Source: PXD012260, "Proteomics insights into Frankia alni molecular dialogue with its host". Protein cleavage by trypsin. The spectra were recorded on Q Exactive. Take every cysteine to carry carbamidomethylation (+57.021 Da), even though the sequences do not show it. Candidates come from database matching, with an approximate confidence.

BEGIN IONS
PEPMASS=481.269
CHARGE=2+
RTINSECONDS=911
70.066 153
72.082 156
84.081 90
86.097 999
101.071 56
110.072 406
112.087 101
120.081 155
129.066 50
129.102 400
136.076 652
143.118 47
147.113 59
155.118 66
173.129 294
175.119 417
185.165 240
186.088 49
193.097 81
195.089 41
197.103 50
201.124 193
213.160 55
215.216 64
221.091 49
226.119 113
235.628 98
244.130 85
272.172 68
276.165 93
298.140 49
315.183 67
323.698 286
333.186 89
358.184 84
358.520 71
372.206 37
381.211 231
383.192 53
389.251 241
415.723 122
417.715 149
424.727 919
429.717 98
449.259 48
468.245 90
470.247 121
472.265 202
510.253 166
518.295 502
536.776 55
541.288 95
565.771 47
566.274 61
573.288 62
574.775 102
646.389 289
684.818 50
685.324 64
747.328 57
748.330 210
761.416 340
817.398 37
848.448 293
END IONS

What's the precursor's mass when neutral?
Neutral mass = 2 × (m/z − 1.00728) = 960.523 Da.

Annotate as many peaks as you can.
175.119 = y1 | 276.165 = y2 | 389.251 = y3 | 518.295 = y4 | 646.389 = y5 | 323.698 = y5(2+) | 761.416 = y6 | 381.211 = y6(2+) | 848.448 = y7 | 424.727 = y7(2+) | 201.124 = b2 | 573.288 = b5 | 315.183 = y5-17(2+) | 372.206 = y6-18(2+) | 415.723 = y7-18(2+) | 298.140 = b3-18 | 173.129 = a2 | 472.265 = precursor-18(2+) | 244.130 = internal-DK | 84.081 = Imm-K-17 | 86.097 = Imm-L/I | 112.087 = Imm-R-17

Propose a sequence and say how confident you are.
LSDKELTR, probability 0.99

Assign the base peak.
Peak at m/z 86.097, assigned Imm-L/I: the immonium ion of leucine or isoleucine.

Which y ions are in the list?
y1, y2, y3, y4, y5, y6 and y7.

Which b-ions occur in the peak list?
b2 and b5.